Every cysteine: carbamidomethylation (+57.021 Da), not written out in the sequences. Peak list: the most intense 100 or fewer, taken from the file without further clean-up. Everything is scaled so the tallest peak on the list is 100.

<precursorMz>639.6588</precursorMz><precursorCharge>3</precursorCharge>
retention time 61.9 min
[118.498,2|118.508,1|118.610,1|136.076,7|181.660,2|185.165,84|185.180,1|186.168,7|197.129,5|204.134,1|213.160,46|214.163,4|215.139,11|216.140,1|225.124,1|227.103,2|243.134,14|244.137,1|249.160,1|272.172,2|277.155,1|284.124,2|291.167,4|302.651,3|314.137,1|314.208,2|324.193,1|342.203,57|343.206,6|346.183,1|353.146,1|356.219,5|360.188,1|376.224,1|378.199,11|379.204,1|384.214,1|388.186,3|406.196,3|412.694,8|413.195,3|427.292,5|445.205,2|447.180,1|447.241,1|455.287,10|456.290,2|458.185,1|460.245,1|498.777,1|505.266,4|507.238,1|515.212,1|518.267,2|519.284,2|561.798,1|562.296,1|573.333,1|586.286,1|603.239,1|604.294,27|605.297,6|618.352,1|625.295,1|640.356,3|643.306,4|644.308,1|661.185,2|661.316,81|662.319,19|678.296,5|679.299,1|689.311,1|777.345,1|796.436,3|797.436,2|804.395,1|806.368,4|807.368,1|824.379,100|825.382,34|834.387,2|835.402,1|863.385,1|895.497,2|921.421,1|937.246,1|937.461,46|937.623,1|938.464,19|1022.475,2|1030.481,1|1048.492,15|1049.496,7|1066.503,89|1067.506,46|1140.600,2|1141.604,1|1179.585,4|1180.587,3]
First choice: RPLQVSDVTSGVCATGGGR
Conf.: 85%
Elemental formula: C77H133N27O28S
Error: +0.6 ppm
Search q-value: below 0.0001
Observed mass: 1915.955 Da
Order not fixed by the main ion series: R1-D7, A14-T15, G16-R19
Fragment ions:
m/z 678.296: y7
m/z 796.436: b7
m/z 518.267: y6
m/z 1140.600: b11
m/z 895.497: b8
m/z 797.436: b7 iso1
m/z 834.387: y9
m/z 1022.475: y11
m/z 346.183: y4
m/z 921.421: y10
m/z 1141.604: b11 iso1
m/z 498.777: b9^2
m/z 562.296: b11-17^2
m/z 561.798: b11-18^2
m/z 679.299: y7 iso1
Probably co-isolated: VIEIYGPESSGK (2+), giving y2 204.134, b2 213.160, y3 291.167, b3 342.203, y4 378.199, b4 455.287, y5 507.238, y6 604.294, b5 618.352, y7 661.316, y8 824.379, y9 937.461, y10 1066.503, y11 1179.585

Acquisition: Origin (species): Mycobacterium tuberculosis H37Rv. The proteins were cleaved with trypsin. Data were collected on Orbitrap Eclipse.